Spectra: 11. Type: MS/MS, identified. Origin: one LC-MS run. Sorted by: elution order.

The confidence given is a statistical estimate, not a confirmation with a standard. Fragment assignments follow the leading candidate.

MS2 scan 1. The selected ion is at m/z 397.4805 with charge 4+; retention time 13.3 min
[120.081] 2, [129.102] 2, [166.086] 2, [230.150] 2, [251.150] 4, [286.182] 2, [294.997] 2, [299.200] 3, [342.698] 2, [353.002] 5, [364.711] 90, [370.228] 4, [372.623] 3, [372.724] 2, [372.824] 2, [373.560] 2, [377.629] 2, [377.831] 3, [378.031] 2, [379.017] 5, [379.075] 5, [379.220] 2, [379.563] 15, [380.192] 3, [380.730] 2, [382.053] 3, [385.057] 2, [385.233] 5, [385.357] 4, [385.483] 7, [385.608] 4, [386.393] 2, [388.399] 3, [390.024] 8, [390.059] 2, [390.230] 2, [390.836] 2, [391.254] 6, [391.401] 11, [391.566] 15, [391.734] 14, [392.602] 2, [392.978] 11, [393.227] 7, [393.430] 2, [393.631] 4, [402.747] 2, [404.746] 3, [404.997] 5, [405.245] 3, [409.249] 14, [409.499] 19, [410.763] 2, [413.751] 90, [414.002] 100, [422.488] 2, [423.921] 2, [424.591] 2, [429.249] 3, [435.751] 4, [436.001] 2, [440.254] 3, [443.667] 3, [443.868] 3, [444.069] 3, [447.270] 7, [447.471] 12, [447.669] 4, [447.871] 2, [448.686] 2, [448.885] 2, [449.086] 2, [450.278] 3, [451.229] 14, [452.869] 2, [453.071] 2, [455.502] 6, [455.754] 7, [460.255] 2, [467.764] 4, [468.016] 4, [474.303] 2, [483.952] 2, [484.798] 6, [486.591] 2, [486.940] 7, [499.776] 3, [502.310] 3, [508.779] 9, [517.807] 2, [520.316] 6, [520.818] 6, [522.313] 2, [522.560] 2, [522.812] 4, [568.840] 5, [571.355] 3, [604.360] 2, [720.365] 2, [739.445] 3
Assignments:
379.563  y11 3+
451.229  b4
392.978  precursor-H2O 4+
508.779  b10 2+
393.227  precursor-NH3 4+
484.798  y9 2+
520.818  y10 2+ isotope
520.316  y10 2+
568.840  y11 2+
251.150  b2
370.228  y7 2+
380.192  b3
571.355  y5
499.776  b10-H2O 2+
739.445  y7
474.303  y4
483.952  y14 3+
286.182  y5 2+
720.365  b7
129.102  y1-H2O
604.360  y12 2+
Possible sequences:
1) HLEAPATKPAPAQKK - very high, 99%
Mods: none
Chemical formula: C71H119N21O20
Observed mass: 1585.893 Da

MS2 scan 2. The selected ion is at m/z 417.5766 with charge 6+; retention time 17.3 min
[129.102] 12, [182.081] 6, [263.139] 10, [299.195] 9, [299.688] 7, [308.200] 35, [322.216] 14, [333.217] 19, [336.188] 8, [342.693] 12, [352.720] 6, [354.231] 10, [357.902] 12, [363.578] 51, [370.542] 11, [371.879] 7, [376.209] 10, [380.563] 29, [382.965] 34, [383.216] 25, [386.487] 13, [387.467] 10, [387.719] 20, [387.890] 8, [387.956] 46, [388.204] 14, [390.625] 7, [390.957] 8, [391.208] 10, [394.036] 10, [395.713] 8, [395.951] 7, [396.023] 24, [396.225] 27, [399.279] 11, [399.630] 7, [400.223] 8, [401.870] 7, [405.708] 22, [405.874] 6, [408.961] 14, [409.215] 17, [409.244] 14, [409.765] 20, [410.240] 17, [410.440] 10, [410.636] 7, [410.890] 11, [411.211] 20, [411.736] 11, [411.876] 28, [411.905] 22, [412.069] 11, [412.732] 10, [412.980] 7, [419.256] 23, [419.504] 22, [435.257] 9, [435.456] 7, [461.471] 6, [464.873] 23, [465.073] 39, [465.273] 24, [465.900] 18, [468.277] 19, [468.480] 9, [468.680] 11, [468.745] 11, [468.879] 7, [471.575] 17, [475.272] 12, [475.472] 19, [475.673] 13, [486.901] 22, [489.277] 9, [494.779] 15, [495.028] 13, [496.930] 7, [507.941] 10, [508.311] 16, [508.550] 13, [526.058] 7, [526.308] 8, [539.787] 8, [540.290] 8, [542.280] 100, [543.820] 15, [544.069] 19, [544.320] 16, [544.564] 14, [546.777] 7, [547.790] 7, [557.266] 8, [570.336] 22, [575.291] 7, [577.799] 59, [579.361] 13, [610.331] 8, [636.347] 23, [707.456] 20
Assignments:
363.578  y9 3+
396.225  y22 6+
405.708  b8-NH3 2+
471.575  b14 3+
508.311  y4
409.244  y3
263.139  b6-NH3 2+
182.081  y1
352.720  y6 2+
Possible sequences:
1) KAEAAAREAGKEAEKKKPVVVKY - high, 90%
Mods: none
Chemical formula: C111H190N32O33
Observed mass: 2499.416 Da

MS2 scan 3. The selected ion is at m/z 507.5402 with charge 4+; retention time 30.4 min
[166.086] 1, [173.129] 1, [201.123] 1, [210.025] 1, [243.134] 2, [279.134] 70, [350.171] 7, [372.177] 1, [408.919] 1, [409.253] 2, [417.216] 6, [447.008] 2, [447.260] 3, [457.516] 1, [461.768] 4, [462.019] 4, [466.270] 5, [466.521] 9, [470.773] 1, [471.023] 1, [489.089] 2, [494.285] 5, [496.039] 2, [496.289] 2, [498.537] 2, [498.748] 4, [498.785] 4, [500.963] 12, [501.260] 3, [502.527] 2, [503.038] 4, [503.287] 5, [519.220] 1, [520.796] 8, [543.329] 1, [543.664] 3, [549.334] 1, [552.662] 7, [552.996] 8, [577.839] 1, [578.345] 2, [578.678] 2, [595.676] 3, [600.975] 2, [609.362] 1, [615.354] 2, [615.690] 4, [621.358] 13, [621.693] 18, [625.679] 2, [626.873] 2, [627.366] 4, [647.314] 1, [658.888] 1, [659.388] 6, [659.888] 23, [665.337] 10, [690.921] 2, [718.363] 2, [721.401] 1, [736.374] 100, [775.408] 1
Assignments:
621.693  b15 3+ isotope
621.358  b15 3+
552.996  y13 3+ isotope
520.796  b8 2+
552.662  y13 3+
494.285  y8 2+
503.287  precursor-NH3 4+
503.038  precursor-H2O 4+
447.260  y14 4+ isotope
595.676  y14 3+
447.008  y14 4+
690.921  b11 2+
578.678  b14 3+ isotope
626.873  b10 2+
578.345  b14 3+
243.134  b2
549.334  b13 3+
775.408  y6
519.220  y4
166.086  y1
372.177  b3
647.314  y5
Possible sequences:
1) LEERRIKDLVKKHSEF - high, 90%
Mods: none
Chemical formula: C90H151N27O26
Observed mass: 2026.132 Da

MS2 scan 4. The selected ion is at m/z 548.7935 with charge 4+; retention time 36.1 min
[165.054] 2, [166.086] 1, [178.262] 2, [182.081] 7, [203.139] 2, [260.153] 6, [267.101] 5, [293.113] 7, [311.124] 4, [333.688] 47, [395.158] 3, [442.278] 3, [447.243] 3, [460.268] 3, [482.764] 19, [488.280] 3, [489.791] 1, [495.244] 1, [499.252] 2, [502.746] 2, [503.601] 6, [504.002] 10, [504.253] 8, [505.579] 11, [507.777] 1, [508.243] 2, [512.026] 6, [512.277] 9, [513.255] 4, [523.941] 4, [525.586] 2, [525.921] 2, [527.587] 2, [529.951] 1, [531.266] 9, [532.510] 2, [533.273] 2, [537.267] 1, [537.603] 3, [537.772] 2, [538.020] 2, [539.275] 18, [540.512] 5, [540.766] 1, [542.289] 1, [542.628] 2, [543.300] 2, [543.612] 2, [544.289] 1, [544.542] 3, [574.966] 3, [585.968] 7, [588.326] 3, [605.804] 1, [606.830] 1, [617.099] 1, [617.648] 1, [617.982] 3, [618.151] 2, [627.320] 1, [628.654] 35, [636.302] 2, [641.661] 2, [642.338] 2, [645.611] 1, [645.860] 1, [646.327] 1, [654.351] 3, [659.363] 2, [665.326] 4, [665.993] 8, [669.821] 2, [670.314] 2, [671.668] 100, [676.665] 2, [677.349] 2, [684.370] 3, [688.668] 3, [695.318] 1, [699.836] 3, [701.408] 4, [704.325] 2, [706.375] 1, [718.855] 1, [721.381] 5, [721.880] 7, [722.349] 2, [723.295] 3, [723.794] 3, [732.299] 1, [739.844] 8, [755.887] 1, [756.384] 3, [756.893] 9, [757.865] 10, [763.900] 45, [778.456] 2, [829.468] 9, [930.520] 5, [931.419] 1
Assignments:
333.688  y5 2+
763.900  b14 2+
503.601  y13 3+
574.966  y15 3+
654.351  b12-NH3 2+
684.370  b6
544.542  precursor-NH3 4+
617.982  y16 3+
641.661  y17 3+
166.086  y1
627.320  y11 2+
544.289  precursor-H2O 4+
Possible sequences:
1) IRAEVDRVSGQLSDSRTRF - very high, 99%
Mods: none
Chemical formula: C91H154N32O31
Observed mass: 2191.145 Da

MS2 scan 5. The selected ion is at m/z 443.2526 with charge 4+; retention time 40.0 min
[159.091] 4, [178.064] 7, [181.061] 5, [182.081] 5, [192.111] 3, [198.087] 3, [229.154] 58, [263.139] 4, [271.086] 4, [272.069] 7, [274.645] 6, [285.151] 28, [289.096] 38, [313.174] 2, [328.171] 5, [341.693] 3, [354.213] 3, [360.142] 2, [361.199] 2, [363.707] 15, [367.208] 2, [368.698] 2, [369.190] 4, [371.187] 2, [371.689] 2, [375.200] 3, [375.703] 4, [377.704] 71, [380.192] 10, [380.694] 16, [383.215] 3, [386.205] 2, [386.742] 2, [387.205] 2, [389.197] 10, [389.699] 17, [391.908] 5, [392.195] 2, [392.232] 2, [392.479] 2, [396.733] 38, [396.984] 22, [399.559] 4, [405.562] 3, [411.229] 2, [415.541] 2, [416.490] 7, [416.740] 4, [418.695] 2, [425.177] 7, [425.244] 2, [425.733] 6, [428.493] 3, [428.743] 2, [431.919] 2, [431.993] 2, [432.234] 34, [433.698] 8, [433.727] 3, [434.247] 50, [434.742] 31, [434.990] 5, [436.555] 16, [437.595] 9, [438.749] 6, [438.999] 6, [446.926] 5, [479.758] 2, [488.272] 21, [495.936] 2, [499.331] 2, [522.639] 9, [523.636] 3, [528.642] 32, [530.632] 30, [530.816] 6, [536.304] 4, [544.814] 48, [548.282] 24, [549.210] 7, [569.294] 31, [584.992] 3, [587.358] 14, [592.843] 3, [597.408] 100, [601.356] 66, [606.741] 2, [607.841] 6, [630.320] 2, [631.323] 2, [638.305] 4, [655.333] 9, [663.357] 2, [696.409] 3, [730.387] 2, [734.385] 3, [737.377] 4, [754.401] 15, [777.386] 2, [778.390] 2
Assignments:
601.356  b9 2+
544.814  b8 2+
432.234  y3
569.294  y4
285.151  y4 2+
488.272  b7 2+
522.639  b12 3+
438.999  precursor-NH3 4+
438.749  precursor-H2O 4+
446.926  b10 3+
159.091  imm W
536.304  b8-NH3 2+
592.843  b9-NH3 2+
341.693  y5 2+
361.199  y2
479.758  b7-NH3 2+
411.229  y12 4+
367.208  b5 2+
495.936  y11 3+
Possible sequences:
1) KRYRELELIHARW - very high, 99%
Mods: none
Chemical formula: C81H128N26O19
Observed mass: 1768.981 Da

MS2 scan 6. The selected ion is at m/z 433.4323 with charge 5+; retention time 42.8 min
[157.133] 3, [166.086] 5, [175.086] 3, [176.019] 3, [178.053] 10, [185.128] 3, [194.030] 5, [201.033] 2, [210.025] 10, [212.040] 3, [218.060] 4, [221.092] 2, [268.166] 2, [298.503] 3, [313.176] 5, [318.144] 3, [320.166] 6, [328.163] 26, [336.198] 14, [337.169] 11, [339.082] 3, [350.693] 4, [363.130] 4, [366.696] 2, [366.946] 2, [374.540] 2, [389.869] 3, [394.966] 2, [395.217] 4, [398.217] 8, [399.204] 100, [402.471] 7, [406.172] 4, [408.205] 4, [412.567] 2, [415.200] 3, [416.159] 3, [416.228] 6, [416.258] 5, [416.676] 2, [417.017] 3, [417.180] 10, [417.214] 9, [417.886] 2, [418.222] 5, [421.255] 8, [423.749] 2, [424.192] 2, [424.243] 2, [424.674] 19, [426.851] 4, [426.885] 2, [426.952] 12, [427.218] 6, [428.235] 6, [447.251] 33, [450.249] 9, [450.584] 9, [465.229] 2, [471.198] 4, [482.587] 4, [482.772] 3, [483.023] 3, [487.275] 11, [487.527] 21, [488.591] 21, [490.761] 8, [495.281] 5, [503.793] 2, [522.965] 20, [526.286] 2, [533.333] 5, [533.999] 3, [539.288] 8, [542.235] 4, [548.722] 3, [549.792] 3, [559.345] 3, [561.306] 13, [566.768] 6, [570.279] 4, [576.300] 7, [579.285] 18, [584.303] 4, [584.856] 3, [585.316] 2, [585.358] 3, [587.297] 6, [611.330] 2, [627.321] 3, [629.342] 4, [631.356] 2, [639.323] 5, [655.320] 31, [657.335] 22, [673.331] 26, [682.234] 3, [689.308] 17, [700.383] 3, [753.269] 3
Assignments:
399.204  b8-H2O 2+
447.251  y7 2+
488.591  y13 3+
579.285  b12 2+
336.198  y8 3+
561.306  y9 2+
450.584  y12 3+ isotope
450.249  y12 3+
587.297  b6
495.281  y8-NH3 2+
350.693  b7 2+
408.205  b8 2+
218.060  b2
700.383  b7
298.503  y7 3+
503.793  y8 2+
465.229  b10 2+
374.540  y9 3+
526.286  y14 3+
Possible sequences:
1) GC(+57.02)LKGALDGGLDIPHNEKRL - high, 90%
Mods: carbamidomethylation on C2
Chemical formula: C92H155N29O29S
Observed mass: 2162.125 Da

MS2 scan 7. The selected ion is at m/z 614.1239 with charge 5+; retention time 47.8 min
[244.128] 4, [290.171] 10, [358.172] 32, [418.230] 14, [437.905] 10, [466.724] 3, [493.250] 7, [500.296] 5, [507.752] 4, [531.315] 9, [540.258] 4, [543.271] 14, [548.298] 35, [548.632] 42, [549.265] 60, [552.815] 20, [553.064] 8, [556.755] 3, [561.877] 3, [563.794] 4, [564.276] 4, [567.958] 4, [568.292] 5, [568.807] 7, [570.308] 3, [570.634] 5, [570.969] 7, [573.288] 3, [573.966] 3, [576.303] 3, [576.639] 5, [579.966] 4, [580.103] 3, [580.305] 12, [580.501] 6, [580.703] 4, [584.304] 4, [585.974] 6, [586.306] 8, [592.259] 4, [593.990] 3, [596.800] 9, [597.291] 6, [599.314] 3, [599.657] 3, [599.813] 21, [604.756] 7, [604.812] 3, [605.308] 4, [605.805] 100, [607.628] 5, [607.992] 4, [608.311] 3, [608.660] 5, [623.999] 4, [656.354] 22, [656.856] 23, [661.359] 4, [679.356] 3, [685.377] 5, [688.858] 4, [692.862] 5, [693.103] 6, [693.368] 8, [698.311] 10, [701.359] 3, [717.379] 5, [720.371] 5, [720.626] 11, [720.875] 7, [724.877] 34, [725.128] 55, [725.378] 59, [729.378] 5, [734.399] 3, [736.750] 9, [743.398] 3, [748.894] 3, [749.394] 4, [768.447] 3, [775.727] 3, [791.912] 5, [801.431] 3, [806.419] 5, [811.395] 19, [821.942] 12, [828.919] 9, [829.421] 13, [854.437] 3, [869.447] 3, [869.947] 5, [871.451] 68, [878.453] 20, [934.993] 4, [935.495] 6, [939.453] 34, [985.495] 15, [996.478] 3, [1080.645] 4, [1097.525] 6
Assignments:
656.856  y13 2+ isotope
656.354  y13 2+
599.813  y12 2+
878.453  b17 2+
543.271  y11 2+
829.421  b16 2+ isotope
437.905  y13 3+
828.919  b16 2+
586.306  b17 3+ isotope
935.495  b18 2+ isotope
585.974  b17 3+
791.912  y16 2+
869.947  b17-NH3 2+
507.752  y10 2+
661.359  b19 3+
934.993  b18 2+
580.103  y28 5+
734.399  y15 2+
599.657  y18 3+
996.478  y10-H2O
869.447  b17-H2O 2+
Possible sequences:
1) AVQEGNGKTRTQTLDGVIIAAHGADSSRTL - high, 90%
Mods: none
Chemical formula: C127H216N42O46
Observed mass: 3065.583 Da

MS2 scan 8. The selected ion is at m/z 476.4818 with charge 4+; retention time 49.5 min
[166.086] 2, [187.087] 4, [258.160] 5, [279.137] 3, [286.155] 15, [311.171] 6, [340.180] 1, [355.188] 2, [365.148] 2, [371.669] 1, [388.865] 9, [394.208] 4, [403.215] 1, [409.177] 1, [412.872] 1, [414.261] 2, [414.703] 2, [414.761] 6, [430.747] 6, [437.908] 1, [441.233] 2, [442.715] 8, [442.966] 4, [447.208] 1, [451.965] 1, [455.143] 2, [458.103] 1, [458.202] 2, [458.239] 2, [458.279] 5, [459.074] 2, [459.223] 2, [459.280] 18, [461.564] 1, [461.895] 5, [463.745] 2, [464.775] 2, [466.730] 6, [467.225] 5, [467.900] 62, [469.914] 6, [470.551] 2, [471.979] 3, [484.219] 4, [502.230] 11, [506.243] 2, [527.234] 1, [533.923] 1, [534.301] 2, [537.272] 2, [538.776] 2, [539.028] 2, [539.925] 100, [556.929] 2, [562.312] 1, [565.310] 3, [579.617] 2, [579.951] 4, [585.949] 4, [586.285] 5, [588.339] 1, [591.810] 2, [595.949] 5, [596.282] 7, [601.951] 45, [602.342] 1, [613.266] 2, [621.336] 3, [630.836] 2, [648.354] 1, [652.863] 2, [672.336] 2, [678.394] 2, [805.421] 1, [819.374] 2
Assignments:
539.925  y14 3+
467.900  y12 3+
601.951  y15 3+
286.155  b2
502.230  b4
258.160  a2
467.225  int. EHLS
579.951  b15 3+
484.219  b4-H2O
565.310  y5
471.979  precursor-H2O 4+
463.745  y8-H2O 2+
613.266  b10 2+
458.202  int. GRDE
166.086  y1
678.394  y6
537.272  y9 2+
506.243  y13 3+
409.177  b10 3+
Possible sequences:
1) VWTDGRDEEHLSRGVF - very high, 99%
Mods: none
Chemical formula: C83H123N25O27
Observed mass: 1901.898 Da

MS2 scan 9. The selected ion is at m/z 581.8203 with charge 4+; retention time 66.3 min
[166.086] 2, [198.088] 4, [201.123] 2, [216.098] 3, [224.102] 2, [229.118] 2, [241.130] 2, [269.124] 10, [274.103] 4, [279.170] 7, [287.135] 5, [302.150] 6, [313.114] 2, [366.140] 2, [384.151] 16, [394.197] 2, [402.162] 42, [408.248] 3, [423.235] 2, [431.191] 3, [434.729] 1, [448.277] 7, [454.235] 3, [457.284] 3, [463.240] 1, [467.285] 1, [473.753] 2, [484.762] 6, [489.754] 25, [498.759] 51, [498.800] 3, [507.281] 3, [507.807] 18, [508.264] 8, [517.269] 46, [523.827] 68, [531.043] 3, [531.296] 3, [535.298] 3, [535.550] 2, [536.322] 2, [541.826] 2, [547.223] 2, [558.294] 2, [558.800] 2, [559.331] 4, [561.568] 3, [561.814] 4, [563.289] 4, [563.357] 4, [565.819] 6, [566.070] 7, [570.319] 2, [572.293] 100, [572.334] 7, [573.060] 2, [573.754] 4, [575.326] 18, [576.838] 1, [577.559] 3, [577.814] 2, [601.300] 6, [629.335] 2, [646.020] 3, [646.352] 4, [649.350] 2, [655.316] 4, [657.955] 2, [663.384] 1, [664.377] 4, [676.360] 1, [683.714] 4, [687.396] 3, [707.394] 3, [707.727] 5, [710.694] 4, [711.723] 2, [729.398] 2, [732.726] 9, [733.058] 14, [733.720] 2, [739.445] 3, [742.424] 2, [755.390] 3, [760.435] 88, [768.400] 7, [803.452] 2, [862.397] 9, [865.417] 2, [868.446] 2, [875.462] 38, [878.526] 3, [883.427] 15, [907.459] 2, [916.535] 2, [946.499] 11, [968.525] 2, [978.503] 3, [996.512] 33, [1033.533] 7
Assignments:
575.326  y14 3+
733.058  y18 3+ isotope
732.726  y18 3+
566.070  precursor-CH4SO 4+ isotope
768.400  b7-NH3
601.300  b5
565.819  precursor-CH4SO 4+
484.762  y16 4+
707.727  b18 3+ isotope
655.316  b6-NH3
646.352  y16 3+ isotope
683.714  y17 3+
707.394  b18 3+
408.248  y6 2+
577.559  precursor-NH3 4+
687.396  y5
755.390  b13 2+
646.020  y16 3+
649.350  b11 2+
577.814  precursor-NH3 4+ isotope
968.525  y16 2+
Possible sequences:
1) KM(+15.99)LPDAIERNIPDKIRVNW - high, 90%
Mods: oxidation on M2
Chemical formula: C103H170N30O29S
Observed mass: 2323.252 Da

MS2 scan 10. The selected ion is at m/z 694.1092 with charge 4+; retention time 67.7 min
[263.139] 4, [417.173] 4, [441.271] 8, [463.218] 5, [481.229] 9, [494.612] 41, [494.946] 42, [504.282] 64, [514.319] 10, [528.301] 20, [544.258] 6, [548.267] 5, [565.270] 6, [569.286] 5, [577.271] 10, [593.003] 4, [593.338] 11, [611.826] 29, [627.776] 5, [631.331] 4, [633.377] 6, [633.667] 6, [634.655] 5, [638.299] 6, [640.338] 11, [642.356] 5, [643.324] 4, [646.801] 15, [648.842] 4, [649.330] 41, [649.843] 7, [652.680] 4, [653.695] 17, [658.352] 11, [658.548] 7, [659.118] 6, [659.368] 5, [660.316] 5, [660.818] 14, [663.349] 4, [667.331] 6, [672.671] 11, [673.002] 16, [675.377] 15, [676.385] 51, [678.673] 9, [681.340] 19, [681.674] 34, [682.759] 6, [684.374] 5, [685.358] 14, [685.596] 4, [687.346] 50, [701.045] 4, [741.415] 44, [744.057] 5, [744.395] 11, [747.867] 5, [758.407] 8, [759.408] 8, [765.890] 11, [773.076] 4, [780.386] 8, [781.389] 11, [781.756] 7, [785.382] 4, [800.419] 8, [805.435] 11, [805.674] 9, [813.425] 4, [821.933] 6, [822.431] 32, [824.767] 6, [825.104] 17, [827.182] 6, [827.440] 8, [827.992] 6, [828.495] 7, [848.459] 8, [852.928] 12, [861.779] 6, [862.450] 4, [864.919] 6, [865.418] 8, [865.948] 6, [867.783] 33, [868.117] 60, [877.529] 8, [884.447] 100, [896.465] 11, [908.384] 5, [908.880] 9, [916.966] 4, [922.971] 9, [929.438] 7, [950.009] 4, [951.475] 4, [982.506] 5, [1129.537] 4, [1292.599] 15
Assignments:
868.117  y23 3+ isotope
741.415  y13 2+
494.946  y13 3+ isotope
494.612  y13 3+
867.783  y23 3+
825.104  y22 3+ isotope
646.801  b12 2+
1292.599  b12
744.395  y20 3+ isotope
593.338  y5
781.756  y21 3+
824.767  y22 3+
544.258  b5
565.270  b11 2+
684.374  y12-NH3 2+
744.057  y20 3+
701.045  y19 3+
1129.537  b11
Possible sequences:
1) TAEELEAAKADYPPVRPVQDSLARF - high, 90%
Mods: none
Chemical formula: C123H193N33O40
Observed mass: 2772.408 Da

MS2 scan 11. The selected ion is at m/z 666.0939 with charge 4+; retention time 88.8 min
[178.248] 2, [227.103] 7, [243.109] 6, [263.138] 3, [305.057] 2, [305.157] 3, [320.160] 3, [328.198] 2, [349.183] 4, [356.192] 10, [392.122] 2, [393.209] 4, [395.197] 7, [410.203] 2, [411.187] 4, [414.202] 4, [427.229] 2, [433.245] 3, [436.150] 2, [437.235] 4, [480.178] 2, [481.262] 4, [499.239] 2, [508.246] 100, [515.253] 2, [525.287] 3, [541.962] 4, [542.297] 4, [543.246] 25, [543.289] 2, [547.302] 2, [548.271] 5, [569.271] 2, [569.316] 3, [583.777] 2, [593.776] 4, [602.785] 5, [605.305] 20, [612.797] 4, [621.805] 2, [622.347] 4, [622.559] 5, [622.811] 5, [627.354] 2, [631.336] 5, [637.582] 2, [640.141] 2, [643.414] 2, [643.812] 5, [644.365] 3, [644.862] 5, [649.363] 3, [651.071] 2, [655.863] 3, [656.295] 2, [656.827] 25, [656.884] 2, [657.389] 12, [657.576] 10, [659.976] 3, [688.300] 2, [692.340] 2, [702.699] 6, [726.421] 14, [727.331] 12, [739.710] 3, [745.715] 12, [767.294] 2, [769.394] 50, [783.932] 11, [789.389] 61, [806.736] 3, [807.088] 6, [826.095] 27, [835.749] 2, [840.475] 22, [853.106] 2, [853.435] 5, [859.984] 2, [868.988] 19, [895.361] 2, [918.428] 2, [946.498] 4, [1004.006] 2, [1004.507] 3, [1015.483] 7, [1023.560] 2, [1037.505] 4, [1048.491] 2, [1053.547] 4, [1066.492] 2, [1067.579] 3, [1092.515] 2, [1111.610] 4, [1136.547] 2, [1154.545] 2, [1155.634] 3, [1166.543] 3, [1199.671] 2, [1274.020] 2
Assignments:
769.394  y19 3+
826.095  y21 3+
745.715  y18 3+
356.192  b4
702.699  y17 3+
807.088  y20 3+
243.109  b3
631.336  y15 3+
946.498  y15 2+
1053.547  y17 2+
1004.507  y16 2+ isotope
1004.006  y16 2+
328.198  a4
410.203  b5-NH3
427.229  b5
637.582  y22 4+
Possible sequences:
1) NAGLAEVDPDLFDIIEKEKNRQF - high, 90%
Mods: none
Chemical formula: C118H185N31O39
Observed mass: 2660.346 Da

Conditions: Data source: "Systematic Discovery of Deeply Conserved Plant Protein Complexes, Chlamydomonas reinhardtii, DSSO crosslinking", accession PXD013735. The specimen is from Chlamydomonas reinhardtii. Experimental condition: run type: fraction series; strain: UTEX 90; material: whole-cell native extract; treatment: DSSO crosslinking (0.5 mM, 1 hour); extract: size exclusion chromatography fraction of native extract; fraction: SEC fraction 15. The proteins were cleaved with chymotrypsin. Spectra were recorded on Orbitrap Fusion Lumos using CID fragmentation.